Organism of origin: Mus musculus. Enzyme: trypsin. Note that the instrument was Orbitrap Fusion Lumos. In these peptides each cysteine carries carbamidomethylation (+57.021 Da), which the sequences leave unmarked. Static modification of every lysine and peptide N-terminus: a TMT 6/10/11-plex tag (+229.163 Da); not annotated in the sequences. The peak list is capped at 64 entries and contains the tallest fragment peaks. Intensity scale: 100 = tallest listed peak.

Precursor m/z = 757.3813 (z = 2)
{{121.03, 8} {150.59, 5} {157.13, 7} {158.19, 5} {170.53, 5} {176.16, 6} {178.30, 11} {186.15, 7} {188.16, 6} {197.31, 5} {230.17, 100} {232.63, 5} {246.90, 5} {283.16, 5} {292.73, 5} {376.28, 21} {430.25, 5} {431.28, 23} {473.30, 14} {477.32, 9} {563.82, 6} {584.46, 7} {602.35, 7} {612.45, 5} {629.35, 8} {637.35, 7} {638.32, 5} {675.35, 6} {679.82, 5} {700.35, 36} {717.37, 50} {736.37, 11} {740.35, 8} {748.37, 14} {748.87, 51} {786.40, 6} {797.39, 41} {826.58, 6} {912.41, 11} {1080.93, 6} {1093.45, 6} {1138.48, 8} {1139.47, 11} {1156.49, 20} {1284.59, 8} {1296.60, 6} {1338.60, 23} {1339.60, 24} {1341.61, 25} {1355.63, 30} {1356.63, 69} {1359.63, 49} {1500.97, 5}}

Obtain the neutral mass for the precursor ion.
1512.748 Da, from (m/z − 1.00728) × 2.

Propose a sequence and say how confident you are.
SREDCCTK (near certain)

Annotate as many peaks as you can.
[(230.17, "intact tag"), (748.87, "precursor-NH3++"), (717.37, "b4"), (797.39, "y4"), (700.35, "b4-NH3"), (376.28, "y1"), (748.37, "precursor-H2O++"), (473.30, "b2"), (912.41, "y5"), (477.32, "y2"), (1138.48, "b7"), (637.35, "y3"), (602.35, "b3")]

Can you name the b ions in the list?
b2, b3, b4 and b7.

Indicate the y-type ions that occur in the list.
y1, y2, y3, y4 and y5.